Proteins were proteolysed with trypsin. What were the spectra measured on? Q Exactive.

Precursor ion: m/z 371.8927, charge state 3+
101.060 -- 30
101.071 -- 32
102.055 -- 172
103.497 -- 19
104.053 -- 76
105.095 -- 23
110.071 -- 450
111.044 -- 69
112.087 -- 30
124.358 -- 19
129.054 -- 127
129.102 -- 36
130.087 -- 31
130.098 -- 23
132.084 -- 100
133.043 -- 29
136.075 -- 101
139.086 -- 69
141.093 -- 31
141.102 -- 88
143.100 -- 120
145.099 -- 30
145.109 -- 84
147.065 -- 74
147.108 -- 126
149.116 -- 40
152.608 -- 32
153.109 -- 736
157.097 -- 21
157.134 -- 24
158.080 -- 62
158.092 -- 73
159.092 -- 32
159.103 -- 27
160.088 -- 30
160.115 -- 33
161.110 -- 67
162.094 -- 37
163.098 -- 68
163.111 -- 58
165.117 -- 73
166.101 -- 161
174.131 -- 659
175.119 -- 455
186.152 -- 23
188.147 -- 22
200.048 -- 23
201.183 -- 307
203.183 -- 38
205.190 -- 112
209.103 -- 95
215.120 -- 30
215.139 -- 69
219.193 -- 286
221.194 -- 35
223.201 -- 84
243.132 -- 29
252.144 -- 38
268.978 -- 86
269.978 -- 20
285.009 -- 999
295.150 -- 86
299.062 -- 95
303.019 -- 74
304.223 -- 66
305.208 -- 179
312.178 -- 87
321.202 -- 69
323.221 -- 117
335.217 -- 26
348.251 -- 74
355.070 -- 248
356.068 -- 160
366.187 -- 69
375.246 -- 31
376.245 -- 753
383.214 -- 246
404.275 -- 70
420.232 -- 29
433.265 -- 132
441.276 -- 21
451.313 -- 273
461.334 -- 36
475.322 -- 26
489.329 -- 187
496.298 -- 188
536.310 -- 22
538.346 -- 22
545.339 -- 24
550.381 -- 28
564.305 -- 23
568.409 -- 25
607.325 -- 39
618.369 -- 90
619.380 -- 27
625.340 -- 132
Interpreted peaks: {"b1": 376.25, "y1": 175.12, "imm(H)": 110.07, "y3": 383.21, "y4": 496.30, "b2": 489.33, "imm(E)": 102.06, "y5": 625.34, "b3": 618.37, "y2": 312.18, "y2-NH3": 295.15, "a1": 348.25, "y1-NH3": 158.09, "y3-NH3": 366.19, "y5-H2O": 607.33, "a2": 461.33, "imm(R-NH3)": 112.09}
Candidates:
1) (itraq8)-ALELAHR, 99%
Formula: C42[13C]7H84N15[15N]O13
Precursor mass error: -4.1 ppm
Matched intensity: 29%
Backbone bonds with an ion: 6 of 6